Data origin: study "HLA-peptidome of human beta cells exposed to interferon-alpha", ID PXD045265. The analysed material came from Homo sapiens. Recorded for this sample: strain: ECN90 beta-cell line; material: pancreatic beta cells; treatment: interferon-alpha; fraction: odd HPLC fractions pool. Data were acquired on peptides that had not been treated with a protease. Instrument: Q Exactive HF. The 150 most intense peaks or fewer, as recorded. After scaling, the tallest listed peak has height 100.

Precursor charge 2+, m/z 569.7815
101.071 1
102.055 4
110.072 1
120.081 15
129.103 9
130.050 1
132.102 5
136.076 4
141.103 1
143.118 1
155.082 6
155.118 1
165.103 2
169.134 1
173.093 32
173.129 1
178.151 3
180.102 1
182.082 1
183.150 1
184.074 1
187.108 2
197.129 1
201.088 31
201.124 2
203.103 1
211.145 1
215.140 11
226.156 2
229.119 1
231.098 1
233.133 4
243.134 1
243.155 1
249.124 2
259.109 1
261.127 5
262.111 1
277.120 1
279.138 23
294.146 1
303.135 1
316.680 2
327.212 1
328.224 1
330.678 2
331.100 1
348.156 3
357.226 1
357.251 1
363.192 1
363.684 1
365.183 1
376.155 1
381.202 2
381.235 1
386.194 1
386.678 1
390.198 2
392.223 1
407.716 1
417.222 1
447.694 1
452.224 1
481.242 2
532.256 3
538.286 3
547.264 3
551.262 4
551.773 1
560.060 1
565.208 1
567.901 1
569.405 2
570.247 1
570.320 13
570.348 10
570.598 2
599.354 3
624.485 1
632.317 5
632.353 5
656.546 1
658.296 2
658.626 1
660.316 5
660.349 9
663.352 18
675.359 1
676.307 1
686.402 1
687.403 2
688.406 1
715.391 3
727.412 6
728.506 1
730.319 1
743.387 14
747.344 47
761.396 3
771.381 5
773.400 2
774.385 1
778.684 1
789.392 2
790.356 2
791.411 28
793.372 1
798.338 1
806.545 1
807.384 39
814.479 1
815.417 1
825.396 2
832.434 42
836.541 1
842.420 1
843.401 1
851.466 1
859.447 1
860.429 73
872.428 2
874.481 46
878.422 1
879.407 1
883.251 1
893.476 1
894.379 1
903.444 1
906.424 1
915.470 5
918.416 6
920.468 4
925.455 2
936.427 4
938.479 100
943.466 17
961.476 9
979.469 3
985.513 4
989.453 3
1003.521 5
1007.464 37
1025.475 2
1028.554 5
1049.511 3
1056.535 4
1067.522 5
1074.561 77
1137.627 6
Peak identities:
ion	m/z
y7	938.48
b7	860.43
b6	747.34
y7-64	874.48
a7	832.43
b8	1007.46
a2	173.09
b2	201.09
y6	791.41
y2	279.14
y5	663.35
b8-64	943.47
imm. F	120.08
y2-64	215.14
y6-64	727.41
y8	1067.52
y2-18	261.13
y8-64	1003.52
y1	132.10
b5	632.32
y7-18	920.47
imm. E	102.06
b8-18	989.45
a8	979.47
y5-64	599.35
int. FQRD	547.26
b3	348.16
int. RDIM[Oxidation]	532.26
y8-18	1049.51
int. EF-28	249.12
y6-18	773.40
int. DI-28	201.12
int. DIM[Oxidation]	376.16
y3	392.22
b7-17	843.40
y6-17	774.39
b6-17	730.32
b7-18	842.42
imm. Q	101.07
int. EF	277.12
int. DI	229.12
y3-64	328.22
int. EF-18	259.11
Sequence: AEFQRDIM[Oxidation]L [high, 99%]
Molecular formula: C49H79N13O16S
Precursor mass error: -0.3 ppm
Matched intensity: 63%
Cleavages seen: 8 of 8
Observed mass: 1137.548 Da